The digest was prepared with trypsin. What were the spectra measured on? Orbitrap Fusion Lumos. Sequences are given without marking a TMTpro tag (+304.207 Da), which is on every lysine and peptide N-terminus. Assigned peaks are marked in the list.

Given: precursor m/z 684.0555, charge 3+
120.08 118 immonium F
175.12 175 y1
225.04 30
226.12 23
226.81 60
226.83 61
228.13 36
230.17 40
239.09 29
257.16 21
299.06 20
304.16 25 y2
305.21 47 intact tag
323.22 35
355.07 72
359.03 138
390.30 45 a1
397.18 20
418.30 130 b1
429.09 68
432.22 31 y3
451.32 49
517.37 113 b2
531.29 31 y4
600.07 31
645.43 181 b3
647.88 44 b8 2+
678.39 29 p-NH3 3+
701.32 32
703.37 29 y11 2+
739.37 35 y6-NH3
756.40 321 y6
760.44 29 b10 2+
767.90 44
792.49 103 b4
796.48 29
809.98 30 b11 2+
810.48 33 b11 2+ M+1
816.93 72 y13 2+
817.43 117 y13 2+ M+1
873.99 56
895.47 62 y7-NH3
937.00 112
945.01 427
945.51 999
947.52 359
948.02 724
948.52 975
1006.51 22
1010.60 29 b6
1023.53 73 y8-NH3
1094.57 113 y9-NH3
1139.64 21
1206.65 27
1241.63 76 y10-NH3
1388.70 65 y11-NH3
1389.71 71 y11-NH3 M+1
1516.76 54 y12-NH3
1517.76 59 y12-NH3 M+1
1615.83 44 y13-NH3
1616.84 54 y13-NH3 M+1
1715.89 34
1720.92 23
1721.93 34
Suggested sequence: IVQFFAQRPQVQER (prob. 99%)
PTMs: only the fixed ones | Cleavages seen: 10 of 13 | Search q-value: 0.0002 | Precursor neutral mass: 2049.145 Da